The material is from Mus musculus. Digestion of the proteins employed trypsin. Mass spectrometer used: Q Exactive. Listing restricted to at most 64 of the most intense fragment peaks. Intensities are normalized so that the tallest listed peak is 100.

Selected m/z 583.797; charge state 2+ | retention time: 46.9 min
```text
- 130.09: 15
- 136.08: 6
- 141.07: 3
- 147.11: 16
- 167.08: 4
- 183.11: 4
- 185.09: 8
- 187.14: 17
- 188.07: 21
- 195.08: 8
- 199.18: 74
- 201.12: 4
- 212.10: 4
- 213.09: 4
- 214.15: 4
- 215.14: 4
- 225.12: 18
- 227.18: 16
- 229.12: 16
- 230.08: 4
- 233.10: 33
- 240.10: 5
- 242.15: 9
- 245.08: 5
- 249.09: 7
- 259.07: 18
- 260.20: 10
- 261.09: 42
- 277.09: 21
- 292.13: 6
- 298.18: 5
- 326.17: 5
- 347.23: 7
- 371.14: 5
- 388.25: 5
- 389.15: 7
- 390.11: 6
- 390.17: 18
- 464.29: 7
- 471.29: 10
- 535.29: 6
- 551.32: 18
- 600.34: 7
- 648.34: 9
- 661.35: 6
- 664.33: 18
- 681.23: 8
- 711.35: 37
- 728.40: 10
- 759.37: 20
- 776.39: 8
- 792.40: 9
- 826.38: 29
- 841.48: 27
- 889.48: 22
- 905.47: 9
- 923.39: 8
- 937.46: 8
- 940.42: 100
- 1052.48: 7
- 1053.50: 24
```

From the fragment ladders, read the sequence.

The neutral mass of the precursor (m/z 583.797, 2+) is 1165.579 Da.

y-ion ladder, read starting at the C-terminus, from H2O plus a proton (19.018):
y1 147.11: +128.09 = K
y2 260.20: +113.09 = L/I
y4 464.29: +204.09 = a gap consistent with F + G
y5 551.32: +87.03 = S
y6 711.35: +160.03 = C(+57.02)
y7 826.38: +115.03 = D
y8 940.42: +114.04 = N
y9 1053.50: +113.08 = L/I
Intact peptide (MH+) less the final y ion: 113.09 = L/I

That gives LLNDC[Carbamidomethyl]S[gap 204.09]LK; these steps do not settle the rest. Leu and Ile weigh the same, so both are written L.

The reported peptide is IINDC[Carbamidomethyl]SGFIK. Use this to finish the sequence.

GF accounts for the 204.09 gap (calc. 204.090).
The peptide's calculated mass is 1165.580 Da.

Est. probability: 0.99
Peak identities:
y8 940.42
a2 199.18
y6 711.35
y7 826.38
y9 1053.50
y5 551.32
b2 227.18
y1 147.11
y1-NH3 130.09
y2 260.20
y8-NH3 923.39
y4 464.29
internal NDC[Carbamidomethyl] 390.11
internal SGF 292.13
internal ND 230.08